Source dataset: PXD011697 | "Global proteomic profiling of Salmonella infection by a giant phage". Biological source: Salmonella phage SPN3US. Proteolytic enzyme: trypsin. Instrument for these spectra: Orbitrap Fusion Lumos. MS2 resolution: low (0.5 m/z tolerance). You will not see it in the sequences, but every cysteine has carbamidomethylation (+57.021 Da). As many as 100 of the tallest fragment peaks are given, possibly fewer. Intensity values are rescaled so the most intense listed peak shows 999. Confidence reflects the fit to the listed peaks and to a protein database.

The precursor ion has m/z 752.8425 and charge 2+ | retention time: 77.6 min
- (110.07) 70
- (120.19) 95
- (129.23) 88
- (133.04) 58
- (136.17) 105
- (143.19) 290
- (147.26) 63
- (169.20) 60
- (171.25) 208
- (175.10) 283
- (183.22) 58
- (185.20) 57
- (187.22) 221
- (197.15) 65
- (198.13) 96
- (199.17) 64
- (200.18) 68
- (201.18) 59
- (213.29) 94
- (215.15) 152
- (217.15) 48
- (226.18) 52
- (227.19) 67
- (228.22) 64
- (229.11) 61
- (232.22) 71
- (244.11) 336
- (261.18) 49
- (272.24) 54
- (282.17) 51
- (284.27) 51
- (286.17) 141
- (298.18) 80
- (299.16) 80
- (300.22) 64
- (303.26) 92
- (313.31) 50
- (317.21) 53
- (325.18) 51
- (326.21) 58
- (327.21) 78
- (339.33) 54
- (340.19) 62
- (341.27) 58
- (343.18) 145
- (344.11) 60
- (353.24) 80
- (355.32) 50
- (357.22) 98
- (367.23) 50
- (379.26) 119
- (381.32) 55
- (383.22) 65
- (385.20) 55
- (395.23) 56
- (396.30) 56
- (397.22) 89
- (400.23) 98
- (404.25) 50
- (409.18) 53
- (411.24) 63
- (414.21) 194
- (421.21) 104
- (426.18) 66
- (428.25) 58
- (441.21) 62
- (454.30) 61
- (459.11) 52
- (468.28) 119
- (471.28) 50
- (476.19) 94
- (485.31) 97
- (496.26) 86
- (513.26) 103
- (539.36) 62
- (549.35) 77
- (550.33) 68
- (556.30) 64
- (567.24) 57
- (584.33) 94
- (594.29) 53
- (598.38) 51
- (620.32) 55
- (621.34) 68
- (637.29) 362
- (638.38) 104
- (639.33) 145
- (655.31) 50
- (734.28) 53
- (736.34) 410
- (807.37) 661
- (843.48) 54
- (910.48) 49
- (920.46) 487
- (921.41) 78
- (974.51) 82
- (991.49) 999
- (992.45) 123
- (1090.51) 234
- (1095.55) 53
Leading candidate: TLMGQMM[Oxidation]M[Oxidation]GIFGR [50%]; alternatively TLMGQM[Oxidation]MM[Oxidation]GIFGR [20%]; alternatively TLMGQM[Oxidation]M[Oxidation]MGIFGR [20%]
Taxon: Salmonella phage
Annotated peaks (top candidate):
- 120.19: imm F
- 175.10: y1
- 187.22: a2
- 197.15: b2-H2O
- 215.15: b2
- 232.22: y2
- 379.26: y3
- 385.20: b4-H2O
- 513.26: b5-H2O
- 549.35: y5
- 843.48: y7
- 974.51: y8